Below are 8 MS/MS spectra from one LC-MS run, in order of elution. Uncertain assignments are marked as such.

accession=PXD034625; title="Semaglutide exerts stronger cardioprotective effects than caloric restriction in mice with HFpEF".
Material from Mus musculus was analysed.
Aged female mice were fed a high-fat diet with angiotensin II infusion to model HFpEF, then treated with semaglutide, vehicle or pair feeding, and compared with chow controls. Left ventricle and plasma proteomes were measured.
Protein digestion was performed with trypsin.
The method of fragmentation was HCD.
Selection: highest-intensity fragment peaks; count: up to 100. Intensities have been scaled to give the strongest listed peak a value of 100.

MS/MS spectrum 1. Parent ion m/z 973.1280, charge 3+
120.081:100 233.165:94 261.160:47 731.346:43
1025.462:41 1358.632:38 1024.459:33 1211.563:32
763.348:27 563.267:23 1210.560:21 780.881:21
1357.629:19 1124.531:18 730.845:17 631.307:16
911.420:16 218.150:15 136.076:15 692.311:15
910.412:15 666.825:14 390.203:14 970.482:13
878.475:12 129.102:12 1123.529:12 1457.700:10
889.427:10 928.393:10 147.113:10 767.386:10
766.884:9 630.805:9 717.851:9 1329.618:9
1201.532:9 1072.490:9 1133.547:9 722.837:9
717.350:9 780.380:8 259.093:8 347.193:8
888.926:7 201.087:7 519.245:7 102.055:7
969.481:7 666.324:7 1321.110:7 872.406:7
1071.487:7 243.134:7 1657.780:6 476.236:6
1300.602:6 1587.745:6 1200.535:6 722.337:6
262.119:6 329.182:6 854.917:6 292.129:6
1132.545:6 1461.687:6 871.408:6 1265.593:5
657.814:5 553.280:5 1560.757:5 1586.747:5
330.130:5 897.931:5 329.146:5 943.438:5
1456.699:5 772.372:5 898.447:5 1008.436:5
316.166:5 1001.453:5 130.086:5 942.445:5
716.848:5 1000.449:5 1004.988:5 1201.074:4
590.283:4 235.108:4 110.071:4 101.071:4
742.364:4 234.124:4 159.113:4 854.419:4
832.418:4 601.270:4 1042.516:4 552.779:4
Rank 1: FLEEAKNHYQAEVFSVNFAESEEAK via the M+1 peak 0.85
Labelled peaks:
120.081 → imm(F)
233.165 → a2
261.160 → b2
731.346 → b12++ iso1
1025.462 → y9 iso1
1358.632 → y12 iso1
1024.459 → y9
1211.563 → y11 iso1
763.348 → y7
563.267 → y5
1210.560 → y11
780.881 → b13++ iso1
1357.629 → y12
1124.531 → y10 iso1
730.845 → b12++
631.307 → b10++ iso1
911.420 → y8 iso1
218.150 → y2
136.076 → imm(Y)
692.311 → y6
910.412 → y8
666.825 → b11++ iso1
390.203 → b3
970.482 → b8 iso1
129.102 → y1-H2O
1123.529 → y10
1457.700 → y13 iso1
147.113 → y1
630.805 → b10++
1133.547 → b9 iso1
722.837 → b12-NH3++ iso1
780.380 → b13++
259.093 → int EE
347.193 → y3
201.087 → int EA
519.245 → b4
102.055 → imm(E)
969.481 → b8
666.324 → b11++
243.134 → int LE
476.236 → y4
722.337 → b12-NH3++
262.119 → int NF
329.182 → y3-H2O
292.129 → int YQ
1132.545 → b9
657.814 → b11-NH3++
330.130 → int EEA
329.146 → int QAE
1456.699 → y13
130.086 → y1-NH3
590.283 → b5
235.108 → int FS
110.071 → imm(H)
101.071 → imm(Q)
234.124 → int NF-CO
832.418 → b7

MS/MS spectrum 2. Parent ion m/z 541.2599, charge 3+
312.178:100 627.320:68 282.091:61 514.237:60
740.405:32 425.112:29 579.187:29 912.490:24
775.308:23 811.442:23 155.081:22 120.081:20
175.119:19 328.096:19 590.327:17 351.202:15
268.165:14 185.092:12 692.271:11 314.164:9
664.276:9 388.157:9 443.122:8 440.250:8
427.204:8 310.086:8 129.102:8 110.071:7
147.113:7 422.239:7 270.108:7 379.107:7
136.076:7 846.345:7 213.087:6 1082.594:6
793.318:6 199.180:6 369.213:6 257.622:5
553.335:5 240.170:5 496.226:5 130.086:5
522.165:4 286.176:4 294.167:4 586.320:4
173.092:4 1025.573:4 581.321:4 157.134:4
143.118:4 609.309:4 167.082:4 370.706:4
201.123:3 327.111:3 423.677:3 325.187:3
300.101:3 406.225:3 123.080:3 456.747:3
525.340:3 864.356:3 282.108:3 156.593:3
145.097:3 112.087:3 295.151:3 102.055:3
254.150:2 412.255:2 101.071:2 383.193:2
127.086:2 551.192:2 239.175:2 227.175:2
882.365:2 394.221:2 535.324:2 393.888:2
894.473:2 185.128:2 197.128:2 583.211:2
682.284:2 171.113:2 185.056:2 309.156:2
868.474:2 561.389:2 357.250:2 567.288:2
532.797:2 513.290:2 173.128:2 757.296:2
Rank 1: C[Pyro-carbamidomethyl]SPDPGLTALLSDHR 0.70
Labelled peaks:
312.178 → y2
627.320 → y5
514.237 → y4
740.405 → y6
425.112 → b4-H2O
579.187 → b6-H2O
912.490 → y8
811.442 → y7
155.081 → int PG
175.119 → y1
328.096 → b3
590.327 → y11++
268.165 → int PGL
185.092 → int SP
692.271 → b7-H2O
314.164 → y5++
443.122 → b4
440.250 → int PGLTA
427.204 → y3
310.086 → b3-H2O
110.071 → imm(H)
270.108 → int DPG
213.087 → int PD
1082.594 → y10
793.318 → b8-H2O
199.180 → int LL-CO
369.213 → int PGLT
257.622 → y4++
553.335 → int PGLTAL
496.226 → y4-H2O
522.165 → b5-H2O
286.176 → int LTA
294.167 → y2-H2O
173.092 → int TA
1025.573 → y9
581.321 → y11-H2O++
157.134 → int AL-CO
143.118 → int GL-CO
609.309 → y5-H2O
167.082 → int SP-H2O
370.706 → y6++
201.123 → int LS
300.101 → a3
406.225 → y7++
456.747 → y8++
864.356 → b9-H2O
156.593 → y2++
145.097 → int TA-CO
112.087 → imm(R-NH3)
295.151 → y2-NH3
383.193 → int DPGL
127.086 → int PG-CO
227.175 → int LL
882.365 → b9
894.473 → y8-H2O
185.128 → int AL
171.113 → int GL
532.797 → y10-H2O++
513.290 → y9++
173.128 → int LS-CO

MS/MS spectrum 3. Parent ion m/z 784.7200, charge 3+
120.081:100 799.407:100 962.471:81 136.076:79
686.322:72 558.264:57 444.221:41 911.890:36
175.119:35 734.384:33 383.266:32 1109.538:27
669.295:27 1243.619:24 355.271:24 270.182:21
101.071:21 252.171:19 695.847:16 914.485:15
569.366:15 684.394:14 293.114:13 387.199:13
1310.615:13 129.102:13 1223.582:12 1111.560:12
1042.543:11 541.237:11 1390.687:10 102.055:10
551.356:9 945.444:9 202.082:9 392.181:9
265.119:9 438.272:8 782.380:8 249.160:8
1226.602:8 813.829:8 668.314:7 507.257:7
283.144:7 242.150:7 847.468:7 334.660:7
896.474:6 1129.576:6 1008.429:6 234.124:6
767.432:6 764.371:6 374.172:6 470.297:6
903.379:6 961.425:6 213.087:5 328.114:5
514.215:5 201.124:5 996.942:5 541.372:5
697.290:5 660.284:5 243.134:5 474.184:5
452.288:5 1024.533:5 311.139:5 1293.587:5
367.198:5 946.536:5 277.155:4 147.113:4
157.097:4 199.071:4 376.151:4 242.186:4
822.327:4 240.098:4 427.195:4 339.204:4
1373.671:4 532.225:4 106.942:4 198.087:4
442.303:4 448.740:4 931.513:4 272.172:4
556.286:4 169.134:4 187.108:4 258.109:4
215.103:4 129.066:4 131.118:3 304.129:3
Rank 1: [Formyl]-KLISVDTEQSNFYLQNGPDR 0.60; KLIS[Formyl]VDTEQSNFYLQNGPDR 0.20
Labelled peaks for the leading candidate:
120.081 → imm(F)
799.407 → y7
962.471 → y8
136.076 → imm(Y)
686.322 → y6
558.264 → y5
444.221 → y4
175.119 → y1
383.266 → b3
1109.538 → y9
669.295 → y6-NH3
1243.619 → b11
355.271 → a3
270.182 → b2
101.071 → imm(Q)
252.171 → b2-H2O
695.847 → b12++
914.485 → b8
569.366 → b5
684.394 → b6
387.199 → y3
1310.615 → y11
129.102 → a1
1223.582 → y10
1111.560 → b10-H2O
1042.543 → b9
541.237 → y5-NH3
1390.687 → b12
102.055 → imm(E)
551.356 → b5-H2O
945.444 → y8-NH3
202.082 → int SN
782.380 → y7-NH3
249.160 → int YL-CO
1226.602 → b11-NH3
668.314 → y6-H2O
283.144 → int FY-CO
242.150 → int LQ
334.660 → y6-H2O++
896.474 → b8-H2O
1129.576 → b10
767.432 → b7-H2O
470.297 → b4
213.087 → int PD
201.124 → int IS
541.372 → a5
474.184 → int DTEQ
452.288 → b4-H2O
1024.533 → b9-H2O
311.139 → int FY
1293.587 → y11-NH3
277.155 → int YL
157.097 → b1
242.186 → a2
240.098 → int EQ-H2O
427.195 → y4-NH3
1373.671 → b12-NH3
442.303 → a4
448.740 → b8-H2O++
556.286 → b10-H2O++
187.108 → int SV
258.109 → int EQ
215.103 → int VD

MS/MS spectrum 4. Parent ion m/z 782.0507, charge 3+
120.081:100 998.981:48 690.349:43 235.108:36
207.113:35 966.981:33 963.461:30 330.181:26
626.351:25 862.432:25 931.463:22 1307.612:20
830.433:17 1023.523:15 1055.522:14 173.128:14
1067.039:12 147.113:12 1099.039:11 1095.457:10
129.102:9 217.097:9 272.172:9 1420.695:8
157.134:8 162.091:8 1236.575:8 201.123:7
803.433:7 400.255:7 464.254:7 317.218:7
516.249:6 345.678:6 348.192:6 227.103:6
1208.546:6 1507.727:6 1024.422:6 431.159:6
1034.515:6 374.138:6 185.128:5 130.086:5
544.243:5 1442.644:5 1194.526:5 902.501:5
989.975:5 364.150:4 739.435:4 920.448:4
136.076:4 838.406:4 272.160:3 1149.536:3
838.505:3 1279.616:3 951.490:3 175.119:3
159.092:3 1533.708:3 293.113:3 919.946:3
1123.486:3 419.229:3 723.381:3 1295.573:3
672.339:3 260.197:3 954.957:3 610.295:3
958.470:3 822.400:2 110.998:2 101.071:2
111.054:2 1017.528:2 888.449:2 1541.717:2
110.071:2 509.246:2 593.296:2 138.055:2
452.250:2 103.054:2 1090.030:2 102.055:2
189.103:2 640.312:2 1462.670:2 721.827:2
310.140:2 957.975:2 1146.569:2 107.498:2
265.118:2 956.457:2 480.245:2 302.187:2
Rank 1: none found

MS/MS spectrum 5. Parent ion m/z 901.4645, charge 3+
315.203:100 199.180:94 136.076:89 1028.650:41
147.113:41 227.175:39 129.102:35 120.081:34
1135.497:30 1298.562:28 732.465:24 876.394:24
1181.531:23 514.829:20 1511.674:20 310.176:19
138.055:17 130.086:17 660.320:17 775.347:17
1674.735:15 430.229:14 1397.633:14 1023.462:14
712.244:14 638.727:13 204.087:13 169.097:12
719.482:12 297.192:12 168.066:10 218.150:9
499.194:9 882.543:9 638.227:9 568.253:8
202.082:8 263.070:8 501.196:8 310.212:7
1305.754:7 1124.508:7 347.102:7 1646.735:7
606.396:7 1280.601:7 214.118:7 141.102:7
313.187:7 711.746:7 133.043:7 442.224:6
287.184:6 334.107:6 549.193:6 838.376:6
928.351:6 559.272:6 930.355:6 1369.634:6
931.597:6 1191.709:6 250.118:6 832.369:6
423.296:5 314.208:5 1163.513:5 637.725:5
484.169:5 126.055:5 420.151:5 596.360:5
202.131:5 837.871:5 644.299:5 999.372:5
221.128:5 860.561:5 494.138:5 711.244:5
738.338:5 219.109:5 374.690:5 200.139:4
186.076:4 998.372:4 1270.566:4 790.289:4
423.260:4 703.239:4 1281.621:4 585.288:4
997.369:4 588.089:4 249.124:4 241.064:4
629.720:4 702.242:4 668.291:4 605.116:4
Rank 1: C[Pyro-carbamidomethyl]PFPPRPENGYVNYPAKPVLLYK 0.70
Labelled peaks:
136.076 → imm(Y)
1028.650 → y9
147.113 → y1
129.102 → y1-H2O
120.081 → imm(F)
1135.497 → b10
1298.562 → b11
732.465 → y6
514.829 → y9++
1511.674 → b13
310.176 → y2
130.086 → y1-NH3
1674.735 → b14
1397.633 → b12
297.192 → int PAK
568.253 → b10++
310.212 → int PVL
1305.754 → y11
1646.735 → a14
606.396 → int PAKPVL
838.376 → b14++ iso1
1369.634 → a12
931.597 → y8
1191.709 → y10
423.296 → int PVLL
596.360 → y10++
837.871 → b14++
860.561 → y7
738.338 → b6
1270.566 → a11
423.260 → y3
241.064 → b2

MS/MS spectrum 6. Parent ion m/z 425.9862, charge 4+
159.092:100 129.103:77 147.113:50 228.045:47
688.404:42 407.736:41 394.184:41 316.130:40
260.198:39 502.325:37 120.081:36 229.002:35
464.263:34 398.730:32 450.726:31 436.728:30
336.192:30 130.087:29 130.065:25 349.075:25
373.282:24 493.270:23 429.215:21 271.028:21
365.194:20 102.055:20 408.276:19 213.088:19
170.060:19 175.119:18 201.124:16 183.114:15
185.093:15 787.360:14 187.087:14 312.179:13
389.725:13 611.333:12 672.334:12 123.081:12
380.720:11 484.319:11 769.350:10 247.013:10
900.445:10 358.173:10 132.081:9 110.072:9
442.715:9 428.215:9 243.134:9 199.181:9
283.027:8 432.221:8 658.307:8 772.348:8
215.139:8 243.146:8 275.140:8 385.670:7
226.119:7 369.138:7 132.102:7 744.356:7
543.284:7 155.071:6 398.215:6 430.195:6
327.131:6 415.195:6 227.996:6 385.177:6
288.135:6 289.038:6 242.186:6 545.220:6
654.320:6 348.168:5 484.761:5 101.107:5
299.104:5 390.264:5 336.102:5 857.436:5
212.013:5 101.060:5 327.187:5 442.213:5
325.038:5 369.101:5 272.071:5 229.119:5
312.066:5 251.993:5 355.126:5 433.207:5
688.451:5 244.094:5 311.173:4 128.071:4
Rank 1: KNN[Deamidated]GKEDLIWEILK 0.98
Labelled peaks:
159.092 → imm(W)
129.103 → y1-H2O
147.113 → y1
688.404 → y5
394.184 → b7++
260.198 → y2
502.325 → y4
450.726 → b8++
336.192 → y5-NH3++
130.087 → y1-NH3
373.282 → y3
429.215 → int IWE
102.055 → imm(E)
787.360 → b7
672.334 → b6
484.319 → y4-H2O
769.350 → b7-H2O
900.445 → b8
358.173 → b3
243.146 → b2
385.670 → b7-NH3++
226.119 → b2-NH3
430.195 → int N[Deamidated]GKE
415.195 → b4
385.177 → b7-H2O++
242.186 → y2-H2O
654.320 → b6-H2O
101.107 → a1
442.213 → b8-NH3++

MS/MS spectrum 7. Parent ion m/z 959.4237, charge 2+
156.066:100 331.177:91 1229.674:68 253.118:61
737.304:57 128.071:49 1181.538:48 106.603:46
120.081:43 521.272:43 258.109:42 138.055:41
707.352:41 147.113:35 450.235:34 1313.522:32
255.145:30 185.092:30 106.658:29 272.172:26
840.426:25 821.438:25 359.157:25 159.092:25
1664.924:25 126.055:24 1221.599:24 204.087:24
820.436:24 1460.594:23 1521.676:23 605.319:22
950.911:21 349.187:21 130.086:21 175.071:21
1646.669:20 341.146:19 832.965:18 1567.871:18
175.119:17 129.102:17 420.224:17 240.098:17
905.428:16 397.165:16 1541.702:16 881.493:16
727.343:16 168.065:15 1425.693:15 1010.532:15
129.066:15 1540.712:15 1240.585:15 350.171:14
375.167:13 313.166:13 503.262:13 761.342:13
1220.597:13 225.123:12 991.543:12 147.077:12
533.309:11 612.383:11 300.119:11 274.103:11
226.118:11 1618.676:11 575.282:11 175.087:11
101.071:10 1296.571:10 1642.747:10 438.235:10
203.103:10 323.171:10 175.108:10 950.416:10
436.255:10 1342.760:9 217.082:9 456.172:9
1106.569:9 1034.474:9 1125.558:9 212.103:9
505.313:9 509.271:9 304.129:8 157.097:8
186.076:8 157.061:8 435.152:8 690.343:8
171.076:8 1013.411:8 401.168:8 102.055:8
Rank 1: C[Pyro-carbamidomethyl]PRPQDFENGEFWPR 0.70
Labelled peaks:
737.304 → b6
1181.538 → y9
120.081 → imm(F)
1313.522 → b11
255.145 → y2-NH3
272.172 → y2
159.092 → imm(W)
1460.594 → b12
1521.676 → y12
605.319 → y4
950.911 → parent-NH3++
1646.669 → b13
341.146 → int PQD
175.119 → y1
905.428 → y7
397.165 → b3
761.342 → y12++
1618.676 → a13
101.071 → imm(Q)
1296.571 → y10
950.416 → parent-H2O++
1034.474 → y8
1013.411 → b8
102.055 → imm(E)

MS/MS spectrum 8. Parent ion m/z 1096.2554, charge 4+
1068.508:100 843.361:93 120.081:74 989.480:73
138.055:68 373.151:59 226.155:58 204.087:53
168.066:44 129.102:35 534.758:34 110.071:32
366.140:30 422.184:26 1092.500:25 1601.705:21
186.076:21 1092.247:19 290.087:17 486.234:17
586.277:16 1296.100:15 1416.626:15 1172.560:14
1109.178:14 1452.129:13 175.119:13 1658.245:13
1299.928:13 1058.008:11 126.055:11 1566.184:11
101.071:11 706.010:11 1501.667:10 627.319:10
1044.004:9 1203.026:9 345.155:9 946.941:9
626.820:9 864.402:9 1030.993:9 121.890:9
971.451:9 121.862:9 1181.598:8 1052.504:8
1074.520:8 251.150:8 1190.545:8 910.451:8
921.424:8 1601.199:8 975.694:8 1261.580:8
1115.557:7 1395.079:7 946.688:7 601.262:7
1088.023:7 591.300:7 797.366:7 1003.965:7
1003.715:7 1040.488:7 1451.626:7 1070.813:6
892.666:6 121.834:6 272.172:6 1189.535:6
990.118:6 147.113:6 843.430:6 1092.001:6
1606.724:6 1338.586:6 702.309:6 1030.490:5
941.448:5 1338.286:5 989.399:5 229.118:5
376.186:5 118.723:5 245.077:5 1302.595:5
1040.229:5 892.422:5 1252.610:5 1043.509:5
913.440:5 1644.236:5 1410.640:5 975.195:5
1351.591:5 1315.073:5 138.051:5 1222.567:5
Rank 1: GN[Ammonia-loss]AFLDTDNKIEDFTQSC[Carbamidomethyl]DLHPGDDLVEALPKPC[Carbamidomethyl]PGC[Carbamidomethyl]PR 0.35
Labelled peaks:
1068.508 → y9
843.361 → y7
120.081 → imm(F)
989.480 → y18++
373.151 → b4
226.155 → int PK
534.758 → y9++
110.071 → imm(H)
422.184 → y7++
1092.500 → parent-NH3++++ iso2
1601.705 → b29++ iso1
1092.247 → parent-NH3++++ iso1
486.234 → b5
586.277 → y5
1416.626 → b13
1172.560 → b11
1452.129 → b26++ iso1
175.119 → y1
1058.008 → y19++
101.071 → imm(Q)
627.319 → y11++ iso1
1203.026 → b21++
345.155 → a4
626.820 → y11++
971.451 → y8
1181.598 → y10
251.150 → int LH
1601.199 → b29++
1395.079 → b25++
601.262 → b6
591.300 → y10++
1451.626 → b26++
1070.813 → y28+++
272.172 → y2
1092.001 → parent-NH3++++
702.309 → b7
229.118 → int LD
376.186 → int FLD
245.077 → int ED